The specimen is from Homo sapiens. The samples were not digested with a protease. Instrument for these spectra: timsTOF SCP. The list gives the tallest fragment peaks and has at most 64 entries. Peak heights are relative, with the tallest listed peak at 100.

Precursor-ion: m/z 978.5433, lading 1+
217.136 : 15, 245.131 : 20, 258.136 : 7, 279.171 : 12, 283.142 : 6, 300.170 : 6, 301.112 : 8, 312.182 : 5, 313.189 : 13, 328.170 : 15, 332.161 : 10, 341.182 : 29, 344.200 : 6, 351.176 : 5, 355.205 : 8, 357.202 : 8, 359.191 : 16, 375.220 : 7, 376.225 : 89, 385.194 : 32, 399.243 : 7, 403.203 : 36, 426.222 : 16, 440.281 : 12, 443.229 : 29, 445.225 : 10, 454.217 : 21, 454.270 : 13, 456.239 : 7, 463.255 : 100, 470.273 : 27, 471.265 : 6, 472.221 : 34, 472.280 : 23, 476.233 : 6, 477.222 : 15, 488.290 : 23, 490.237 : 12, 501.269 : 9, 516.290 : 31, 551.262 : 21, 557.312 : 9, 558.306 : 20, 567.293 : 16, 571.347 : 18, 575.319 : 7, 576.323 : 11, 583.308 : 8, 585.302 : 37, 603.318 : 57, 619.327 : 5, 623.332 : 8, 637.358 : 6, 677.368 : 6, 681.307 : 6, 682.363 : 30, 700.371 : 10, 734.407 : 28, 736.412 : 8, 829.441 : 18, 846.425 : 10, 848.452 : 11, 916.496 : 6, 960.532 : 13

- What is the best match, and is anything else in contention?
  MLTGISPFL
Confidence in the match: 99%

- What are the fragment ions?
  a2 217.136
b2 245.131
y2 279.171
int(SPF) 332.161
int(TGIS) 359.191
y3 376.225
b4-H2O 385.194
b4 403.203
y4 463.255
a5 488.290
b5 516.290
a6 575.319
b6-H2O 585.302
b6 603.318
b7-H2O 682.363
b7 700.371
y7 734.407
b8-H2O 829.441
parent-H2O 960.532

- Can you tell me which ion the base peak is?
  Assignment for m/z 463.255: y4, i.e. the last 4 residues (SPFL), charge 1+.

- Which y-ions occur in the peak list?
  y2, y3, y4 and y7.